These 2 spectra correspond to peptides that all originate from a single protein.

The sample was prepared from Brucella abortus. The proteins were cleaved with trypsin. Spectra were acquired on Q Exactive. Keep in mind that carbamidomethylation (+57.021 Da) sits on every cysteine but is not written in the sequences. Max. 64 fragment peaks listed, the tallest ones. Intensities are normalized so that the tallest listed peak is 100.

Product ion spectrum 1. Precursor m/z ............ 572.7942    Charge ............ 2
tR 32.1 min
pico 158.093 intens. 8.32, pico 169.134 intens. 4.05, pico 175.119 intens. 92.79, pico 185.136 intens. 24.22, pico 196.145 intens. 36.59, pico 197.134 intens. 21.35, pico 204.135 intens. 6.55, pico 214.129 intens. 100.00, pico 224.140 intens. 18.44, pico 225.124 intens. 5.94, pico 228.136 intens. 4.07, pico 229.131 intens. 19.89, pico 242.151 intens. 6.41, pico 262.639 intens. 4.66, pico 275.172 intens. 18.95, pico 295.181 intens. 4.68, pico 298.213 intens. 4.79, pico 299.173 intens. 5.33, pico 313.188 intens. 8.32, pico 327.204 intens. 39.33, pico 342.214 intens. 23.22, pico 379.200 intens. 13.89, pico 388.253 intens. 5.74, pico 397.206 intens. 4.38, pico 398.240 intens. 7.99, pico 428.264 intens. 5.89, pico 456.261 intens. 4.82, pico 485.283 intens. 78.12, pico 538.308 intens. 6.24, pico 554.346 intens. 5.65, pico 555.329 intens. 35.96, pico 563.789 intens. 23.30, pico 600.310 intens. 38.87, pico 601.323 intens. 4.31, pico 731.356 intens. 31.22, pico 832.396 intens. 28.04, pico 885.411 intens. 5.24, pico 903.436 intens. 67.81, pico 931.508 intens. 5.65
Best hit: QLATMDGPGVR
Match probability: 99%
Fragment ions: 175.119 y1, 428.264 y4, 485.283 y5, 600.310 y6, 731.356 y7, 832.396 y8, 903.436 y9, 242.151 b2, 313.188 b3, 158.093 y1-17, 885.411 y9-18, 224.140 b2-18, 225.124 b2-17, 295.181 b3-18, 397.206 b4-17, 563.789 prec-18(2+)

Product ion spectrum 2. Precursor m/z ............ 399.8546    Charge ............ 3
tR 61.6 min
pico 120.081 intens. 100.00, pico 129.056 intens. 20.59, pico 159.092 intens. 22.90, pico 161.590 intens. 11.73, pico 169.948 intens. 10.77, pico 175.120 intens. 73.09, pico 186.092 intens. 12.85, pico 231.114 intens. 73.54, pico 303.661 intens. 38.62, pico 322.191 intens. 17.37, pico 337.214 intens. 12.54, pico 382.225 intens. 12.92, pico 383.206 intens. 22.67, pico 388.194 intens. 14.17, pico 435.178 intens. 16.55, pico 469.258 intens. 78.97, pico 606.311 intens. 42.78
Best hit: EFEWHFFR
Match probability: 99%
Fragment ions: 175.120 y1, 322.191 y2, 469.258 y3, 606.311 y4, 303.661 y4(2+), 388.194 y5-17(2+), 120.081 imm F, 159.092 imm W

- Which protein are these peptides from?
  Hypothetical membrane protein (BruAb1_1971, Q57AQ9).

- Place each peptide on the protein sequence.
  EFEWHFFR (239-246), QLATMDGPGVR (321-331).

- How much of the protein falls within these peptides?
  Coverage: 19 of 333 residues, 6%.